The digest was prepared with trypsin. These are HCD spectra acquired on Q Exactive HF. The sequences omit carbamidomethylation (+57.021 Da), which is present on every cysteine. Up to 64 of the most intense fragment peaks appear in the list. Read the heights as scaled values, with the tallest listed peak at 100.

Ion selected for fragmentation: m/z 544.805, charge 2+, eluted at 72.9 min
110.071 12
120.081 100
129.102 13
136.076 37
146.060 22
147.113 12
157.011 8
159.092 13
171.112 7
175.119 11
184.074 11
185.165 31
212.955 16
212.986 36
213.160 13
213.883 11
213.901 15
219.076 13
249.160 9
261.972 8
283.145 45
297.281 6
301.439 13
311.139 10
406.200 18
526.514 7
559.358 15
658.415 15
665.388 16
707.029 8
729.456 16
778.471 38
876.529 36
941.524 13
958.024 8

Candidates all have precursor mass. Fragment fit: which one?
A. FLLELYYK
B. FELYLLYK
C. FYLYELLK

The answer is C, FYLYELLK. Number of matched b and y ions: 2 for A, 2 for B and 4 for C.

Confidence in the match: 0.95
Matched peaks: 120.08 = Imm-F; 129.10 = y1-H2O; 136.08 = Imm-Y; 147.11 = y1; 283.15 = a2; 311.14 = b2; 406.20 = internal-LYE; 665.39 = y5; 778.47 = y6